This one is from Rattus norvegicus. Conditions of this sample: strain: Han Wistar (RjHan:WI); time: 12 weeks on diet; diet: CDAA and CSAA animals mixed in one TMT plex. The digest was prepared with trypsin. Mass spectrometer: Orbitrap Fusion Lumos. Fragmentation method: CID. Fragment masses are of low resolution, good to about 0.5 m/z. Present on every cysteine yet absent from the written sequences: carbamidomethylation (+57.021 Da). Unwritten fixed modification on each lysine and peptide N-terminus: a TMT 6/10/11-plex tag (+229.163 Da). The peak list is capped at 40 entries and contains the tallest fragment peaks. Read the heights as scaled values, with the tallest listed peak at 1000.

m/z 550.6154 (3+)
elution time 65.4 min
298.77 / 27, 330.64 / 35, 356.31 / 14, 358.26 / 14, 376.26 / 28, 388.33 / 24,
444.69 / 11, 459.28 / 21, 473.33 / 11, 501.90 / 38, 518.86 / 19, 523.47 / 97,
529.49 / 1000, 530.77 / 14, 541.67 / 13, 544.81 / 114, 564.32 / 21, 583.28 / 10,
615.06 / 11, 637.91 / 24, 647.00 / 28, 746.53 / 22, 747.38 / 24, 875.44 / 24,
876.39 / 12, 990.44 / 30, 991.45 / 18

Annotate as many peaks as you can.
376.26 y(1)+ | 523.47 y(2)+ | 330.64 y(3)++ | 388.33 y(4)++ | 647.00 y(8)++ | 746.53 b(4)+ | 875.44 b(5)+ | 990.44 b(6)+ | 564.32 b(7)++ | 544.81 precursor-H2O+++ | 876.39 b(5)+ isotope | 991.45 b(6)+ isotope

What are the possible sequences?
  QPQYEDHM[Oxidation]K (99%)

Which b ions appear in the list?
b4, b5, b6 and b7.

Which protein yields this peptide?
Cytochrome P450 2A1 (Cyp2a1, P11711), residues 338 to 346; the same sequence is also encoded elsewhere (other genes: 1).

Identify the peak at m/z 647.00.
Peak at m/z 647.00, assigned y(8)++: the last 8 residues (PQYEDHMK), charge 2+.